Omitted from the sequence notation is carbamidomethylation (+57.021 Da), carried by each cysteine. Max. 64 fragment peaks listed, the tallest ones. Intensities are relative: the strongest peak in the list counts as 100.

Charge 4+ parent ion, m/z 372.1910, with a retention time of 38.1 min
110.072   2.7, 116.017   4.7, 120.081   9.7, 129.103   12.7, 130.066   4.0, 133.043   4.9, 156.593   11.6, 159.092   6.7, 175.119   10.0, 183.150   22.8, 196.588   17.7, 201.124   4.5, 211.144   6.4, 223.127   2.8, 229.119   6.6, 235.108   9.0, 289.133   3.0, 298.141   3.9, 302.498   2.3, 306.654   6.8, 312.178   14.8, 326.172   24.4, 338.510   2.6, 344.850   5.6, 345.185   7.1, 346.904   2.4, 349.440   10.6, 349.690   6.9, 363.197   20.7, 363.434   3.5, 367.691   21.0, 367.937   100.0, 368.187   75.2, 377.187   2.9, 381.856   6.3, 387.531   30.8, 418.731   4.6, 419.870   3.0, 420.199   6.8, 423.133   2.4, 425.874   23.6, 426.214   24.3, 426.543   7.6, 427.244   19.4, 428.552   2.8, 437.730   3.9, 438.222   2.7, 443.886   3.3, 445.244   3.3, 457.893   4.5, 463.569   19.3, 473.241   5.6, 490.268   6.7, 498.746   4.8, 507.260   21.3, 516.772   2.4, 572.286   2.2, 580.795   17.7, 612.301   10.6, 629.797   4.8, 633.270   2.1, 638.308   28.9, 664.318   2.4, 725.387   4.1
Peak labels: [(175.12, "y1"), (312.18, "y2"), (156.59, "y2++"), (612.30, "y4"), (306.65, "y4++"), (725.39, "y5"), (363.20, "y5++"), (427.24, "y6++"), (507.26, "y7++"), (338.51, "y7+++"), (580.80, "y8++"), (387.53, "y8+++"), (638.31, "y9++"), (425.87, "y9+++"), (463.57, "y10+++"), (211.14, "b2"), (326.17, "b3"), (473.24, "b4"), (633.27, "b5"), (437.73, "b7++"), (298.14, "y4-NH3++"), (418.73, "y6-NH3++"), (498.75, "y7-NH3++"), (572.29, "y8-NH3++"), (629.80, "y9-NH3++"), (183.15, "a2"), (445.24, "a4"), (367.69, "precursor-H2O++++"), (367.94, "precursor-NH3++++"), (201.12, "internal ID-CO"), (229.12, "internal ID"), (289.13, "internal CK"), (423.13, "internal DFC"), (110.07, "immonium H"), (120.08, "immonium F"), (133.04, "immonium C(cam)"), (159.09, "immonium W"), (368.19, "precursor-NH3++++ 13C")]
Peptide matches:
* PIDFCKIWNHR, 99%
Modified residues: only the fixed ones; Precursor error: +0.1 ppm; Share of listed intensity explained: 77%; Cleavages seen: 9 of 10

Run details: Experimental condition: run type: standard. For these spectra the fragmentation method was HCD. Material: synthetic peptides.